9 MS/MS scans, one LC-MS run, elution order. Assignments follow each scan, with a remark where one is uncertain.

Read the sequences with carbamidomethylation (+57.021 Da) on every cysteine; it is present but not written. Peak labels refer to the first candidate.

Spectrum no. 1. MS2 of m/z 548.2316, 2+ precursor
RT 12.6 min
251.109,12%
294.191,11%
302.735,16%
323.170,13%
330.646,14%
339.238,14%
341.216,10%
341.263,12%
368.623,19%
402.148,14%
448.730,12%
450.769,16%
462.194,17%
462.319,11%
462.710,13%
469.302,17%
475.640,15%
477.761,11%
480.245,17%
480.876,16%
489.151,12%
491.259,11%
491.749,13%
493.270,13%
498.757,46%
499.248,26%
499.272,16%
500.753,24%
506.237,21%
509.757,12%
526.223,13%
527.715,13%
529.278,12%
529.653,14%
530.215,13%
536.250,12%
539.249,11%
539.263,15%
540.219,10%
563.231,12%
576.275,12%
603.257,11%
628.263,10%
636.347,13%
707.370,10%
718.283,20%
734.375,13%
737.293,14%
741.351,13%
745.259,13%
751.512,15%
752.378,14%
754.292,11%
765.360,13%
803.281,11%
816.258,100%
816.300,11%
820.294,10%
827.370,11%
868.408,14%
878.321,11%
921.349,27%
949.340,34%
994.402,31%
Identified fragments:
y4	480.245
y5 +R	636.347
y7 +Y(ph)D	994.402
b5	745.259
b7 +GF	949.340
a7	921.349
Sequences that fit:
1) TY(ph)DREGFK: 0.90
PTMs: phosphorylation on Y2 | Calculated mass: 1094.4434 Da | Explained intensity: 13% | Bond coverage: 5 of 7

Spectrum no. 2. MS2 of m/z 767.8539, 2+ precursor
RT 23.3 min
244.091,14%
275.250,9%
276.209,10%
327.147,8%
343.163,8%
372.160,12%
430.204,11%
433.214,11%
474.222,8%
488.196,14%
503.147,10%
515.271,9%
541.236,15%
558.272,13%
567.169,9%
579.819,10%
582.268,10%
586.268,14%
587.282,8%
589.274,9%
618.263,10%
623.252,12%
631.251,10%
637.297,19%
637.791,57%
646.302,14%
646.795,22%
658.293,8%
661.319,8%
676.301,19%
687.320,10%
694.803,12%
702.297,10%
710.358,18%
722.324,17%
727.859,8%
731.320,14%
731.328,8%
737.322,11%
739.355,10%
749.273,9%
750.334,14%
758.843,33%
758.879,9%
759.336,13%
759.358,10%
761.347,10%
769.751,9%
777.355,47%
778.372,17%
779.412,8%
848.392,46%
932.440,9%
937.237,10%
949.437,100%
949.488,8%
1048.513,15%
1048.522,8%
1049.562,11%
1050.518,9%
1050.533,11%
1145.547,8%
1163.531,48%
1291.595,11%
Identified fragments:
y4	589.274
y5 +S	676.301
y6 +T	777.355
y7 +A	848.392
y8 +T	949.437
y9 +V	1048.513
y10 +D	1163.531
y10^2+	582.268
y11 +Q	1291.595
y11^2+	646.302
b3 +GWQ	372.160
b5 +DV	586.268
b6 +T	687.320
b12^2+	694.803
y5-H2O	658.293
y11-H2O^2+	637.297
y11-NH3^2+	637.791
precursor-H2O^2+	758.843
precursor-NH3^2+	759.336
int QD	244.091
int QDV	343.163
Sequences that fit:
1) GWQDVTATSAY(ph)KK: 0.99
PTMs: phosphorylation on Y11 | Calculated mass: 1533.6865 Da | Explained intensity: 53% | Bond coverage: 9 of 12 | Protein: Tumor protein D52 (TPD52, P55327)

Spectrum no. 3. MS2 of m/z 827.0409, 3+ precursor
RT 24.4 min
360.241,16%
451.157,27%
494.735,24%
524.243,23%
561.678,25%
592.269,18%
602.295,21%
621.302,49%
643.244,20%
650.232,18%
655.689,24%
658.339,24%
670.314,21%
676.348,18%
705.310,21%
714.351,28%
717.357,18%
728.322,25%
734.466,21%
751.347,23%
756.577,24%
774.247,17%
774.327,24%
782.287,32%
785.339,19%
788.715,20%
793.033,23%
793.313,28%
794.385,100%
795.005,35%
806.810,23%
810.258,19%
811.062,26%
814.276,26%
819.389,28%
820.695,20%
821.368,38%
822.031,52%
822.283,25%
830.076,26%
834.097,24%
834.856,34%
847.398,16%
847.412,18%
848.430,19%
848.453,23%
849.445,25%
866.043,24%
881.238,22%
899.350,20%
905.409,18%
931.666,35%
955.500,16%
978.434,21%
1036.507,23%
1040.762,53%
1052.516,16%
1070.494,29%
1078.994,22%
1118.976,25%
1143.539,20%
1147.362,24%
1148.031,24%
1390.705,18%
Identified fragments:
y6	670.314
y7 +D	785.339
y13^2+	751.347
y20^2+	1118.976
b9	978.434
b16^2+	905.409
precursor-H3PO4^3+	794.385
precursor-NH3^3+	821.368
Sequences that fit:
1) NKS(ph)PAAVTEPETNKFDSTGYDK: 0.50
2) NKSPAAVT(ph)EPETNKFDSTGYDK: 0.05

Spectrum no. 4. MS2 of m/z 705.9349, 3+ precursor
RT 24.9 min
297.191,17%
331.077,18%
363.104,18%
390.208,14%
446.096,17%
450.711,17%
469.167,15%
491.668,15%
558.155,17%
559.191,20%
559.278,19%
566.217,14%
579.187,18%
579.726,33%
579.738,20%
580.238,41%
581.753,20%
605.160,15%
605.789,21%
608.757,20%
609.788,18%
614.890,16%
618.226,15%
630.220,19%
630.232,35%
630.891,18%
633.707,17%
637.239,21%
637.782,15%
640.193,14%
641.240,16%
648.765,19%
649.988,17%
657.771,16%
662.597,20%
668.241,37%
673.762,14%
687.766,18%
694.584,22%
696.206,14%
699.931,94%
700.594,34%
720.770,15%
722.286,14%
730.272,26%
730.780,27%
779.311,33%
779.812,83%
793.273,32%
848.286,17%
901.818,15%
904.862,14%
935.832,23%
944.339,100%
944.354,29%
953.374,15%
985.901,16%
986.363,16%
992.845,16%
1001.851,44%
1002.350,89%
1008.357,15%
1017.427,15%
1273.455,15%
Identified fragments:
y3 +NTR	390.208
y5 +Y(ph)C	793.273
y8^2+ +HDL	579.726
y9 +D	1273.455
y9^2+	637.239
y12^2+ +VNA	779.311
y14^2+ +SY(ph)	944.339
y15^2+ +D	1001.851
y15^3+	668.241
y11-H2O^2+	720.770
y14-NH3^2+	935.832
y15-H2O^2+	992.845
precursor-H2O^3+	699.931
int DSY(ph)	446.096
y15^2+ isotope	1002.350
Sequences that fit:
1) LDSY(ph)VNADHDLY(ph)CNTR: 0.85
PTMs: phosphorylation on Y4 and phosphorylation on Y12 | Calculated mass: 2114.7806 Da | Explained intensity: 37% | Bond coverage: 7 of 15 | Protein: Gem-associated protein 8 (GEMIN8, Q9NWZ8)

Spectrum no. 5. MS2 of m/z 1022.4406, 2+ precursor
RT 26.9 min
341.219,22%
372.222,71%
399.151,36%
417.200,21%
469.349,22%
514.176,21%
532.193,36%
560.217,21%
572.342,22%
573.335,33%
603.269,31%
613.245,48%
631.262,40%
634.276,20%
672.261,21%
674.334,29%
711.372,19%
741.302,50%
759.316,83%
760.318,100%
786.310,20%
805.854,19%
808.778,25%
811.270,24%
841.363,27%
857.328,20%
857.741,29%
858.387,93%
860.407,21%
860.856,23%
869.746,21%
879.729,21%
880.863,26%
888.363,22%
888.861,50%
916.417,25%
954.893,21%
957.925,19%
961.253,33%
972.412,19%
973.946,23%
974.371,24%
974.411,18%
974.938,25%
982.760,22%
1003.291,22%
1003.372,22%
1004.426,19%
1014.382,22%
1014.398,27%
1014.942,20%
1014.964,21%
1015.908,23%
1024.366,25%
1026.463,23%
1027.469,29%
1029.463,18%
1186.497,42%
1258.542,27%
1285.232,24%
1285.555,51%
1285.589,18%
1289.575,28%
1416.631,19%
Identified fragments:
y3 +PQK	372.222
y5 +SI	572.342
y8 +PNY(ph)	1026.463
y9 +C	1186.497
y10 +V	1285.555
y16^2+	957.925
b5	532.193
b6 +V	631.262
b7 +Q	759.316
b8 +V	858.387
y10-H2O^2+	634.276
y13-NH3^2+	805.854
b4-H2O	399.151
b5-H2O	514.176
b6-H2O	613.245
b7-H2O	741.302
b8-NH3	841.363
y8 isotope	1027.469
Sequences that fit:
1) EADTDVQVCPNY(ph)SIPQK: 0.99
PTMs: phosphorylation on Y12 | Calculated mass: 2042.8656 Da | Explained intensity: 39% | Bond coverage: 8 of 16 | Protein: tRNA (guanine(27)-N(2))-dimethyltransferase (TRMT1L, Q7Z2T5)

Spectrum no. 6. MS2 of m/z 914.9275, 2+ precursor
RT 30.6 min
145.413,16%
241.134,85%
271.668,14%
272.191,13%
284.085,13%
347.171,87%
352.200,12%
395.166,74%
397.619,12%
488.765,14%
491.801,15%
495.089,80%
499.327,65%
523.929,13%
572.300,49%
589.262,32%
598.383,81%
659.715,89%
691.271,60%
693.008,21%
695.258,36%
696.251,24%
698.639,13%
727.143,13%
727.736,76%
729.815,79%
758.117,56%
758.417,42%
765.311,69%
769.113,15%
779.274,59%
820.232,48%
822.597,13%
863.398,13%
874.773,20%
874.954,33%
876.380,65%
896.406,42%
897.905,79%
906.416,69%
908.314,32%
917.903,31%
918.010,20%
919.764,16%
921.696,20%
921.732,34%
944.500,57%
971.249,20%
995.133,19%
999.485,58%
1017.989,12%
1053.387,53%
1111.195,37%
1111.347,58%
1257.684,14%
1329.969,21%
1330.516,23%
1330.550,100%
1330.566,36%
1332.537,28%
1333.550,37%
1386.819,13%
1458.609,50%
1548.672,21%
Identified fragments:
y5	779.274
y6 +E	908.314
y10	1330.516
y11 +K	1458.609
y11^2+	729.815
b5	499.327
precursor-NH3^2+	906.416
Sequences that fit:
1) GTVIKPPVEEY(ph)EEMK: 0.90
PTMs: phosphorylation on Y11 | Calculated mass: 1827.8366 Da | Explained intensity: 15% | Bond coverage: 4 of 14 | Protein: Ankycorbin (RAI14, Q9P0K7)

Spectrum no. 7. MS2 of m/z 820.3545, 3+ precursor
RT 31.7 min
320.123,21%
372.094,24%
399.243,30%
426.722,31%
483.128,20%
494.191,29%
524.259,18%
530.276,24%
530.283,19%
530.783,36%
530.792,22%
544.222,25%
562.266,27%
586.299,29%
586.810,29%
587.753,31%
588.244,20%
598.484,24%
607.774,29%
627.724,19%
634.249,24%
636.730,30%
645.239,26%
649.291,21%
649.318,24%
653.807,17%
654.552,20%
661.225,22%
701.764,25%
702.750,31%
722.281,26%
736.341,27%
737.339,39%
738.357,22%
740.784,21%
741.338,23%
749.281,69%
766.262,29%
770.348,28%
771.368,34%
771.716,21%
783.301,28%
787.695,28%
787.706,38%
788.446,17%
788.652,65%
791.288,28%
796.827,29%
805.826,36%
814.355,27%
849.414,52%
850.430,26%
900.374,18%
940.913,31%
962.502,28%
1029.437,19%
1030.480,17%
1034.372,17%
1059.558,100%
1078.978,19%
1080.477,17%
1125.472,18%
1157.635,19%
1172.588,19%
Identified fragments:
y4	562.266
y6 +SS	736.341
y7 +L	849.414
y8 +I	962.502
y9 +P	1059.558
y9^2+	530.283
b8	900.374
b10^2+ +EY(ph)	636.730
b12^2+ +QP	749.281
b13^2+ +I	805.826
b10-H2O^2+	627.724
b13-H2O^2+	796.827
precursor-H3PO4^3+	787.695
precursor-H2O^3+	814.355
Sequences that fit:
1) S(ph)SKLSDTTEY(ph)QPILSSYSHR: 0.40
2) SSKLS(ph)DTTEY(ph)QPILSSYSHR: 0.20
3) SS(ph)KLSDTTEY(ph)QPILSSYSHR: 0.15
4) S(ph)SKLS(ph)DTTEYQPILSSYSHR: 0.05

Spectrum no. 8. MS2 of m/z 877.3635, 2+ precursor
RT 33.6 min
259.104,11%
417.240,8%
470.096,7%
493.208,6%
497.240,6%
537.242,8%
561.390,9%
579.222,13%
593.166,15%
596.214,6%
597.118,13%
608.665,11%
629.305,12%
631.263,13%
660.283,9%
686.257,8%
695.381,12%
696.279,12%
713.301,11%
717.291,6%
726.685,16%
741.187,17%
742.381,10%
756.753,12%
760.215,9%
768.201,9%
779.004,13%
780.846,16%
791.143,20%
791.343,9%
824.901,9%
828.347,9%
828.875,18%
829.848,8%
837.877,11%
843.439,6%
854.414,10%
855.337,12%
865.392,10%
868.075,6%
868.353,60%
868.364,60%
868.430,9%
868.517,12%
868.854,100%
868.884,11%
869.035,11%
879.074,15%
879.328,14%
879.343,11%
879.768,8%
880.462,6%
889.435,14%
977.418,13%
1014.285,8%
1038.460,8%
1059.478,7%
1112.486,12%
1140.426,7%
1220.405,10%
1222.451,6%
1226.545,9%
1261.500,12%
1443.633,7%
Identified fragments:
y4	493.208
b6	742.381
b7 +F	889.435
b9 +EY(ph)	1261.500
b9^2+	631.263
y9-H2O	1222.451
b4-NH3	497.240
precursor-H2O^2+	868.353
precursor-NH3^2+	868.854
Sequences that fit:
1) ERVEDLFEY(ph)EGCK: 0.90
PTMs: phosphorylation on Y9 | Calculated mass: 1752.7066 Da | Explained intensity: 27% | Bond coverage: 3 of 12

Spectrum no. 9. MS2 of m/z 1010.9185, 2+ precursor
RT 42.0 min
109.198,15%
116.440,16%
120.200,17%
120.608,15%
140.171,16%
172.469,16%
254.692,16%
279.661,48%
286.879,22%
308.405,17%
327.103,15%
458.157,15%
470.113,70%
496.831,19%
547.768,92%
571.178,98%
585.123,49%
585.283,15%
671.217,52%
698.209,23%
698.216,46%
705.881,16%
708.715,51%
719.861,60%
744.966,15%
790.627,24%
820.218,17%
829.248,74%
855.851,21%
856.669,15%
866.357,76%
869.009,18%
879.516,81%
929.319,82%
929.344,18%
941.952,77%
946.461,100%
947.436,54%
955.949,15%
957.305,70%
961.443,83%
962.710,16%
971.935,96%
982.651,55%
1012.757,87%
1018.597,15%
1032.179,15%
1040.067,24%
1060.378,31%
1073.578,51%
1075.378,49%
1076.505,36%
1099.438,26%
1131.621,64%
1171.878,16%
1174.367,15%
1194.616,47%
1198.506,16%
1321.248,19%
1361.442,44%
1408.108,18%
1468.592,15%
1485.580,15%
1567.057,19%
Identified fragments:
y8	946.461
b4	585.123
b5 +L	698.209
b6 +M	829.248
b8 +VF	1075.378
y9-NH3	1076.505
Sequences that fit:
1) (pyro)-QDY(ph)DLMVFPESDSQKR: 0.90
PTMs: cyclisation to pyroglutamate on the N-terminus and phosphorylation on Y3 | Calculated mass: 2019.8285 Da | Explained intensity: 14% | Bond coverage: 4 of 15 | Protein: Phosphatidylinositol 4-phosphate 3-kinase C2 domain-containing subunit alpha (PIK3C2A, O00443)

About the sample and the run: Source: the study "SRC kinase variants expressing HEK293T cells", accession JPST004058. The sample was sourced from Homo sapiens. The sample: strain: HEK293T; material: cell lysate; extract: TiO2 phosphopeptide enrichment. Protease used: trypsin.